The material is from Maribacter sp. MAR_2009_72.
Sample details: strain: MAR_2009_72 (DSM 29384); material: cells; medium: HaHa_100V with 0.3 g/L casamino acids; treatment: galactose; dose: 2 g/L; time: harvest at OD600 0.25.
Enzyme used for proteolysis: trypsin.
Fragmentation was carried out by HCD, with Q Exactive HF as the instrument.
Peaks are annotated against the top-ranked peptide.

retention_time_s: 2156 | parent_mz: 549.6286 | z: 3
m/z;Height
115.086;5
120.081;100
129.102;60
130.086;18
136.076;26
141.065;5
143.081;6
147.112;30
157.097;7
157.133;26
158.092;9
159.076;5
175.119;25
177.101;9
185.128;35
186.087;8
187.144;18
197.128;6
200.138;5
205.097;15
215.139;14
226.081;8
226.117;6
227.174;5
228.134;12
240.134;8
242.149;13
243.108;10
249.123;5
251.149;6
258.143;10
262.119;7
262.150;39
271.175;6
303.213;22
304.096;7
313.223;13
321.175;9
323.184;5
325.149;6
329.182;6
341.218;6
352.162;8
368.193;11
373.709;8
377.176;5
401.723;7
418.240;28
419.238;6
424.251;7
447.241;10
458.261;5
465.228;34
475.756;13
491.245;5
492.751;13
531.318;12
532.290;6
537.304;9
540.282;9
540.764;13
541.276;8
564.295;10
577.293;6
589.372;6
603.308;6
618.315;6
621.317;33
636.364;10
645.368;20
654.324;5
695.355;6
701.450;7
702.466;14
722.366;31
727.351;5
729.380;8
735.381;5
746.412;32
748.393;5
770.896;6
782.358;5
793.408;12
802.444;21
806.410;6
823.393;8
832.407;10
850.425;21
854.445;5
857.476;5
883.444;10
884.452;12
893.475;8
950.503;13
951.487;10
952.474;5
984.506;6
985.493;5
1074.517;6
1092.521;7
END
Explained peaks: 147.112: y1 +K, 321.175: y3 +SS, 465.228: y5 +GS, 564.295: y6 +V, 621.317: y7 +G, 722.366: y8 +T, 793.408: y9 +A, 850.425: y10 +G, 1092.521: y12 +NQ, 603.308: y13^2 +I, 185.128: b2 +LA, 242.149: b3 +G, 341.218: b4 +V, 129.102: y1-H2O, 130.086: y1-NH3, 832.407: y10-H2O, 1074.517: y12-H2O, 424.251: b5-H2O, 157.133: a2, 313.223: a4, 228.134: AGV internal, 240.134: GVT-H2O internal, 258.143: GVT internal, 329.182: TIN internal
Shortlist:
- LAGVTINQGATGVGSSSK	99%
Theoretical neutral mass: 1645.8635 Da
Precursor mass error: +0.3 ppm
Cleavages seen: 13 of 17